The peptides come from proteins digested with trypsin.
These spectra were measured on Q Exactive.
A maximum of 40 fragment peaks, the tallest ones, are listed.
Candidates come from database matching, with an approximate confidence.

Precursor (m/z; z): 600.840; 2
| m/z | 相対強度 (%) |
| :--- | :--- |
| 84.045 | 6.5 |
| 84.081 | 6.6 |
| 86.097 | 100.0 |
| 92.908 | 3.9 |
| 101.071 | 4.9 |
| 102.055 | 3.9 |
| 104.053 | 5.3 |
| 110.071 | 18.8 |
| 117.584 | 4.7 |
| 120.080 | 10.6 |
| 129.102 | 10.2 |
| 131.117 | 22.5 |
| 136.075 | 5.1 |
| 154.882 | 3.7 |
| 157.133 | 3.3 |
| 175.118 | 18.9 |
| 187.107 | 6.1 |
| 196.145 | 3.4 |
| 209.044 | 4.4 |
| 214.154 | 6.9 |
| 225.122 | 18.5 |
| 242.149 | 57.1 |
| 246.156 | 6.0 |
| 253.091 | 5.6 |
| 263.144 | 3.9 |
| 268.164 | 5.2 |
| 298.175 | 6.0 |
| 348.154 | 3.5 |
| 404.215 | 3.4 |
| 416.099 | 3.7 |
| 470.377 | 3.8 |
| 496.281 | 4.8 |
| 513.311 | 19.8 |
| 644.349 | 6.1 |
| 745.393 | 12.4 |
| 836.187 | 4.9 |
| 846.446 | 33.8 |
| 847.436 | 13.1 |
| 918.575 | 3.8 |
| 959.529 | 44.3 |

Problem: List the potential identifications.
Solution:
1. IQITTMPAVAR: secure, 99%

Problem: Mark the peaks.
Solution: 175.12 y1 | 246.16 y2 | 513.31 y5 | 644.35 y6 | 745.39 y7 | 846.45 y8 | 959.53 y9 | 242.15 b2 | 496.28 y5-17 | 225.12 b2-17 | 214.15 a2 | 268.16 int(PAV) | 84.05 Q-17 immonium | 86.10 L/I immonium | 101.07 Q immonium | 104.05 M immonium

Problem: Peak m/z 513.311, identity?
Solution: m/z 513.311 is labelled y5, which refers to the last 5 residues (PAVAR), charge 1+.

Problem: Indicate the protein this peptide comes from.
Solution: GYD family protein (NITMOv2_0430, A0A0K2G7B1), residues 77 to 87.